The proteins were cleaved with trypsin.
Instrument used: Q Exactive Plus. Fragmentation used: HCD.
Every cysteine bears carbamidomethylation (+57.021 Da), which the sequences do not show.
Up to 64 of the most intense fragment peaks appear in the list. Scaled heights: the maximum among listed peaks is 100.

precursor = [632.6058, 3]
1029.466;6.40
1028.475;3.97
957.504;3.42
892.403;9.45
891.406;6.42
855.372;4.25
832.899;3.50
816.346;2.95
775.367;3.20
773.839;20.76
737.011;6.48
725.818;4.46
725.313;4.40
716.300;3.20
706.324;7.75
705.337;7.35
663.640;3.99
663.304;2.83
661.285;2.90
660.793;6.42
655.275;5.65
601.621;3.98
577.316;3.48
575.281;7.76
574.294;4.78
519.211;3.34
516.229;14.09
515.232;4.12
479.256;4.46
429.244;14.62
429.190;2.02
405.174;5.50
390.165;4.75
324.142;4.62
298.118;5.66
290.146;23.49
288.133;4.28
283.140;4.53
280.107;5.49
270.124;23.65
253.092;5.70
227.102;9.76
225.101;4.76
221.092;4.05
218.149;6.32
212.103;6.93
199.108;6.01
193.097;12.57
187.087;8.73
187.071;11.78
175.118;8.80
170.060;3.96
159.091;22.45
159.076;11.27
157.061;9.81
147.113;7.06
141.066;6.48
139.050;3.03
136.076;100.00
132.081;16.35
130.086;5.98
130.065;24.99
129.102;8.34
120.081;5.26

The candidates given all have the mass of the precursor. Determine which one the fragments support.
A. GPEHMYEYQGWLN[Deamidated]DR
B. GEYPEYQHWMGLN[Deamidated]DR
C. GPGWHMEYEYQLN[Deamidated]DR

Chosen: B (GEYPEYQHWMGLN[Deamidated]DR). Matched b and y fragment ions: 3 for A, 13 for B and 4 for C.

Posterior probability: 99%
Assigned peaks:
- immonium Y, 136.076
- a2, 159.076
- immonium W, 159.091
- y1, 175.118
- b2, 187.071
- internal-PE-CO, 199.108
- internal-PE, 227.102
- y2, 290.146
- internal-EYP, 390.165
- y3, 405.174
- internal-YQH, 429.190
- y8^2+, 515.232
- y12^3+, 516.229
- internal-EYPE, 519.211
- y5, 575.281
- y10^2+, 660.793
- y6, 706.324
- y11-H2O^2+, 716.300
- y11^2+, 725.313
- y11^2+ isotope, 725.818
- y12^2+, 773.839
- y13^2+, 855.372
- y7, 892.403
- y8, 1029.466